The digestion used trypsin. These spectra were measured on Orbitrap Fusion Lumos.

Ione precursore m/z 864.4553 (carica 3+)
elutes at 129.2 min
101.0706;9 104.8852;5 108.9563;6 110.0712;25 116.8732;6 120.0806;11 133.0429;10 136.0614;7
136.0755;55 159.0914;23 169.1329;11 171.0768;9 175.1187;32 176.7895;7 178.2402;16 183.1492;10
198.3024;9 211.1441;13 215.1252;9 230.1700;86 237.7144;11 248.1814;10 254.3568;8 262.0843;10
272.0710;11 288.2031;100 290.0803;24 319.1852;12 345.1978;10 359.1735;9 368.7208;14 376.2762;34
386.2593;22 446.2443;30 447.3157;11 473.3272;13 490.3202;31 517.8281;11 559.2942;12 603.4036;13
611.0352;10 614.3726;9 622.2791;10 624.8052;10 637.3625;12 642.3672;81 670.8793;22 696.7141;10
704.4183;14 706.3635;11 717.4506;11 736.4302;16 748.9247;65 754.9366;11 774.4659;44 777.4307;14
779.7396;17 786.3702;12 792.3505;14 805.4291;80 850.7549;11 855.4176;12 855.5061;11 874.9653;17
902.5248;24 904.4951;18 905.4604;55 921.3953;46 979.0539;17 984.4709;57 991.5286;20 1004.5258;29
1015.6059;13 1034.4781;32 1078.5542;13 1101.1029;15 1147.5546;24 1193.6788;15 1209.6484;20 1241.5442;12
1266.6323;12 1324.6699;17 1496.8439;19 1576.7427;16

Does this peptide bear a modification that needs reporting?
Yes. Present: a TMT 6/10/11-plex tag on K20.

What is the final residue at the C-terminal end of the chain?
Lysine, i.e. K.

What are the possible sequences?
#1 ERDVYEELLTQAEIQGNINK[TMT6plex] (very high)

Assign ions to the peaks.
Q immonium	101.0706
Y immonium	136.0755
cleaved tag	230.1700
y(1)+	376.2762
y(2)+	490.3202
y(3)+	603.4036
b(10)++	624.8052
y(4)+	717.4506
y(5)+	774.4659
b(6)+	792.3505
y(6)+	902.5248
b(7)+	921.3953
y(7)+	1015.6059
b(8)+	1034.4781
b(9)+	1147.5546
b(13)+	1576.7427